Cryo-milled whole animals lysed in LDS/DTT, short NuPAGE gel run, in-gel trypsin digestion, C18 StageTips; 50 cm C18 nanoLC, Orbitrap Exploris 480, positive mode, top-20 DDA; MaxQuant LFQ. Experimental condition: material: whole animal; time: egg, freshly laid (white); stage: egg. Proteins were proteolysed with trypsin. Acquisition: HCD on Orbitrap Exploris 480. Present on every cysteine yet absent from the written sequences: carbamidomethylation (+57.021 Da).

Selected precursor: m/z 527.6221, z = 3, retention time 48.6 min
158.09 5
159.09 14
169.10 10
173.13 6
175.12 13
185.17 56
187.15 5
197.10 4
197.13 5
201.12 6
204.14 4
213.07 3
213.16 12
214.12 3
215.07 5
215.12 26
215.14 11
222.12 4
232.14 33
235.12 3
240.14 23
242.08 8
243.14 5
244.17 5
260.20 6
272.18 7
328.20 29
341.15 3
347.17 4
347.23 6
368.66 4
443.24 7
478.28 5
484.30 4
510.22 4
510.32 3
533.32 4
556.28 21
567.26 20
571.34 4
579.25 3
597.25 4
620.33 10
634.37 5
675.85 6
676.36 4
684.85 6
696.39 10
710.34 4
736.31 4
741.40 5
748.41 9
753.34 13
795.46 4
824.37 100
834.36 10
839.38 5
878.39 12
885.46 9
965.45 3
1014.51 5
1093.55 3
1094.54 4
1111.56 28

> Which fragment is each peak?
260.20 [y2 +IK]; 347.23 [y3 +S]; 533.32 [y4 +W]; 634.37 [y5 +T]; 748.41 [y6 +N]; 885.46 [y7 +H]; 443.24 [y7^2]; 1014.51 [y8 +E]; 1111.56 [y9 +P]; 556.28 [y9^2]; 620.33 [y10^2 +K]; 684.85 [y11^2 +E]; 741.40 [y12^2 +I]; 213.16 [b2 +VI]; 1093.55 [y9-H2O]; 1094.54 [y9-NH3]; 675.85 [y11-H2O^2]; 185.17 [a2]; 579.25 [int(PEHNT)]; 159.09 [imm. W]

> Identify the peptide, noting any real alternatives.
VIEKPEHNTWSIK (confidence 99%)